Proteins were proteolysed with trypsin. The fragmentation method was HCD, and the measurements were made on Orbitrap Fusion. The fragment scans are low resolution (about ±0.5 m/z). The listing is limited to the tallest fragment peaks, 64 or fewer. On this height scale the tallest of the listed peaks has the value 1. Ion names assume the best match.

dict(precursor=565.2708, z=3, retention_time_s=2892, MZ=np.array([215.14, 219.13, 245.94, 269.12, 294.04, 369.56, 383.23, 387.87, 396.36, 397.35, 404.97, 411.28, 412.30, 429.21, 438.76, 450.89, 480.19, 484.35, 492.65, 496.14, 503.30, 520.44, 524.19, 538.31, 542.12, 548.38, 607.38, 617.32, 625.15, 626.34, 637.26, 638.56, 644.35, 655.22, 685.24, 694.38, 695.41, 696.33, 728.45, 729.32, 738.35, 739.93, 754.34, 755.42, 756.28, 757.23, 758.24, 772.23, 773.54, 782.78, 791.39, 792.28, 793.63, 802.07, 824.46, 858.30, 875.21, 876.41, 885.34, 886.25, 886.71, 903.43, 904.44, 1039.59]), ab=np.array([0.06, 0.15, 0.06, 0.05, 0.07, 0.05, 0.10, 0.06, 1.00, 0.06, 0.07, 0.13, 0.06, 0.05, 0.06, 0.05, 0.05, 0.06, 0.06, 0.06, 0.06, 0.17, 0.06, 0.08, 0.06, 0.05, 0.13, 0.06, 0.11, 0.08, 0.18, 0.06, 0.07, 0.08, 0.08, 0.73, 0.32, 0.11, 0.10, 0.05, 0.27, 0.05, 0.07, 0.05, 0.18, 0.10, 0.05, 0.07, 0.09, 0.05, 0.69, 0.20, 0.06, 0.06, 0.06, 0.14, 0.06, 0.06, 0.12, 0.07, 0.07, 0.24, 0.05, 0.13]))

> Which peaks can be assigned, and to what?
y2 +FK: 294.04
y7: 694.38
y8 +P: 791.39
y8 2+: 396.36
y10 +TF: 1039.59
b2 +MS: 219.13
b5 +GEH: 542.12
b6 +L: 655.22
b7 +T: 756.28
b8 +F: 903.43
b5-H2O: 524.19
b8-H2O: 885.34
y10 2+ or b10-H2O 2+: 520.44
y6 or b6-H2O: 637.26
y14 2+ or b7-H2O: 738.35
y7 iso1: 695.41
b7 iso1: 757.23
y8 iso1: 792.28
b8-H2O iso1: 886.25
b8 iso1: 904.44

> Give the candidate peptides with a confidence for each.
MSGEHLTFPGGGTQFK
Posterior probability: 99%

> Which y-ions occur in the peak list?
y2, y7, y8 and y10.

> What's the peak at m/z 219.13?
That's b2 at m/z 219.13, in other words the first 2 residues (MS), charge 1+.

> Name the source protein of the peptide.
Probable methyltransferase PMT25 (At2g34300, Q0WT31), residues 327 to 342; the same sequence is also encoded elsewhere (other genes: 1).